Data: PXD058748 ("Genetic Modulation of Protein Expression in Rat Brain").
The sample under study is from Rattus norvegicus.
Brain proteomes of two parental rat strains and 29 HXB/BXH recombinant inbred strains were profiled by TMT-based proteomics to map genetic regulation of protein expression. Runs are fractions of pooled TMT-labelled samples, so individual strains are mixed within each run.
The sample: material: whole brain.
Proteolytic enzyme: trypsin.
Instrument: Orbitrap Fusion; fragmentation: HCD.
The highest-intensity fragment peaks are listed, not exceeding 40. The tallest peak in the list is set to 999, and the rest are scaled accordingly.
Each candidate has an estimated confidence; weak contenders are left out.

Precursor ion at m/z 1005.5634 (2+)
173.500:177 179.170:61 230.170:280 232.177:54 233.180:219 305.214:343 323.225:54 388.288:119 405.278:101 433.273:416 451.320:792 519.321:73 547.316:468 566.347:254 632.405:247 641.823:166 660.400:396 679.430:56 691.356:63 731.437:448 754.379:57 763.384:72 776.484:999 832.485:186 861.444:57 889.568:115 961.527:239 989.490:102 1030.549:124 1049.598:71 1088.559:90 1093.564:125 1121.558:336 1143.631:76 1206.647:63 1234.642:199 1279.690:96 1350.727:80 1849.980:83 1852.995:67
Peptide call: [TMTpro]-QNLATEC[Carbamidomethyl]LPLDK[TMTpro], high
Modified residues: a TMTpro tag on the N-terminus, carbamidomethylation on C7 and a TMTpro tag on K12 | Chemical formula: C75[13C]14H150N18[15N]4O27S | Explained intensity: 76% | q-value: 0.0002 | Source protein: tRNA methyltransferase 10 homolog C (Trmt10c, Q5U2R4) | Organism: Rattus norvegicus
Ion assignments:
whole tag 305.214
a1 405.278
b1 433.273
y1 451.320
a2 519.321
b2 547.316
y2 566.347
a3 632.405
b3 660.400
y3 679.430
b4 731.437
y4 776.484
b5 832.485
y5 889.568
b6 961.527
y6 1049.598
a7 1093.564
b7 1121.558
a8 1206.647
b8 1234.642
y8 1279.690
y9 1350.727